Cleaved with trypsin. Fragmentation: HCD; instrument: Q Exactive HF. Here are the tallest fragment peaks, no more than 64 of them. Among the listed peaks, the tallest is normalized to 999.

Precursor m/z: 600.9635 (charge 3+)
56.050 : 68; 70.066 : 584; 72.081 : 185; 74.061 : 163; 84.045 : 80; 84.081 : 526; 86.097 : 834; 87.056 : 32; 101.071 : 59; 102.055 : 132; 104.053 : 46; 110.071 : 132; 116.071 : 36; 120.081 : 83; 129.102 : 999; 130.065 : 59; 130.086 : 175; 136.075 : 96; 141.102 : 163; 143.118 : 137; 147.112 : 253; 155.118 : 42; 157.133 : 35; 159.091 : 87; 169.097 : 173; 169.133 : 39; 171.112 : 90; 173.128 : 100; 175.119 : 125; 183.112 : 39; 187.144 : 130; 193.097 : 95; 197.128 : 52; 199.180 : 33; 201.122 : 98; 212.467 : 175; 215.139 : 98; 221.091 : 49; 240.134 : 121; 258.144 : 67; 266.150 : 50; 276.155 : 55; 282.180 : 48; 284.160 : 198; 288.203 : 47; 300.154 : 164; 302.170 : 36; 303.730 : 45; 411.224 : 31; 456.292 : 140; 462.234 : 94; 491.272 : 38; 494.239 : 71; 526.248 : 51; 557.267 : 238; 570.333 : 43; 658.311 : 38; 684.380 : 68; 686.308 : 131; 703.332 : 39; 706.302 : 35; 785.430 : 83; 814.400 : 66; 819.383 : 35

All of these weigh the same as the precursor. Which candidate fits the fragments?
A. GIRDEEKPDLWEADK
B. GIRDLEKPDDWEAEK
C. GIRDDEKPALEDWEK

GIRDDEKPALEDWEK, labeled C.

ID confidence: 99%
Ions assigned:
70.07	P immonium
74.06	y1 2+
84.05	E-H2O immonium
84.08	K-NH3 immonium
86.10	L/I immonium
102.06	E immonium
129.10	y1-H2O
130.09	y1-NH3
143.12	a2
147.11	y1
159.09	W immonium
171.11	b2
258.14	y2-H2O
276.16	y2
282.18	int(PAL)
411.22	int(PALE)
462.23	y3
494.24	y8 2+
526.25	int(PALED)
557.27	b5
658.31	a6
686.31	b6
706.30	y5
814.40	b7
819.38	y6